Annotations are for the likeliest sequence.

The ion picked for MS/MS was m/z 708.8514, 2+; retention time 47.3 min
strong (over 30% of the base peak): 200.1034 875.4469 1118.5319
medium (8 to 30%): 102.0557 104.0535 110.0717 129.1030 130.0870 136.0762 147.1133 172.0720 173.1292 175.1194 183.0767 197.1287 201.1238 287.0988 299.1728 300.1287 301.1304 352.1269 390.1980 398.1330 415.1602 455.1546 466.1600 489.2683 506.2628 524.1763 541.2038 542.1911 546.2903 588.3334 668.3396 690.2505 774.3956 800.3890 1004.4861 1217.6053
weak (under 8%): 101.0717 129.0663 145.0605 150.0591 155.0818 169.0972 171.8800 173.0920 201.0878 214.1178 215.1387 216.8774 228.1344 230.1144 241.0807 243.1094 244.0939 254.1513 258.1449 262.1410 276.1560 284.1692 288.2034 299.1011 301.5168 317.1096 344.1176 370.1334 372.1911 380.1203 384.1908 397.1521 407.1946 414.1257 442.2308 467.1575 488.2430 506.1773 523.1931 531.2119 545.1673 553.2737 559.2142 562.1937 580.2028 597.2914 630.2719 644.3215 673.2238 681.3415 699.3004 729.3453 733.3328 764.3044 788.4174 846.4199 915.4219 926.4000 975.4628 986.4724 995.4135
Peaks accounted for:
mz,ion
200.1034,b2
1118.5319,y10
875.4469,y8
1217.6053,y11
183.0767,b2-NH3
390.1980,y3
774.3956,y7
299.1728,b3
147.1133,y1
1004.4861,y9
489.2683,y4
588.3334,y5
102.0557,Imm-E
129.1030,y1-H2O
130.0870,y1-NH3
244.0939,NE internal
986.4724,y9-H2O
214.1178,VN internal
442.2308,EVVN internal
276.1560,y2
228.1344,QV internal
258.1449,y2-H2O
101.0717,Imm-Q
372.1911,y3-H2O
Possible peptides:
1. AQVNETGEVVNEK, 99%
Error: -0.7 ppm; Intensity explained: 46%; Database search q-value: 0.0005; Source protein: Serine/threonine-protein kinase ATR (ATR, A0A8V0YZV9); Protein positions: 2591-2603; Residues whose order the peaks leave open: A1-Q2, G7-E8

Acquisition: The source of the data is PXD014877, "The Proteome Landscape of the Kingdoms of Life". Sample details: organism: Gallus gallus; fraction: high-pH fraction 7. Digestion enzyme: trypsin. The instrument in this experiment was Q Exactive; ions were fragmented by HCD.